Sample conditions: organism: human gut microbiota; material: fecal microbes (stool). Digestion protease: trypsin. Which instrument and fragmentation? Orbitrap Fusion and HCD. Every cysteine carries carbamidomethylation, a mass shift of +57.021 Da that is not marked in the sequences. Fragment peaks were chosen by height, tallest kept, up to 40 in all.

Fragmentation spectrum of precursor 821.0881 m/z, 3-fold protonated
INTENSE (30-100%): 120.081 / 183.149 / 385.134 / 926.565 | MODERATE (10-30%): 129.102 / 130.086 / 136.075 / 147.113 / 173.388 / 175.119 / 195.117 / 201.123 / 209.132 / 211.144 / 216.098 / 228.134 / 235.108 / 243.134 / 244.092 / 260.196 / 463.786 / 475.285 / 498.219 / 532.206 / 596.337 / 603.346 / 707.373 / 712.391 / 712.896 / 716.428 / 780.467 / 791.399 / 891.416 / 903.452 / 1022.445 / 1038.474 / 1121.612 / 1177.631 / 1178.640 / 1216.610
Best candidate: ELLNEYEFPGDDIPIIQGSALK (0.90)
Modifications: none
Calculated mass: 2460.2424 Da
Mass error: +0.0 ppm
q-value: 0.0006
Residues the ladder does not order: E1-L2, L3-E7, P9-I13, P14-I15, G18-A20
Peak identities: 120.081 (imm. F), 129.102 (y1-H2O), 130.086 (y1-NH3), 136.075 (imm. Y), 147.113 (y1), 183.149 (int IP-CO), 201.123 (y4-NH3²⁺), 211.144 (int IP), 216.098 (int GSA), 228.134 (int LN), 243.134 (b2), 244.092 (int NE), 260.196 (y2), 385.134 (int PGDD), 463.786 (y9²⁺), 475.285 (y5), 498.219 (int PGDDI), 596.337 (int PIIQGS), 603.346 (y6), 712.391 (y14²⁺), 712.896 (y14²⁺ 13C), 716.428 (y7), 891.416 (b7), 926.565 (y9), 1038.474 (b8)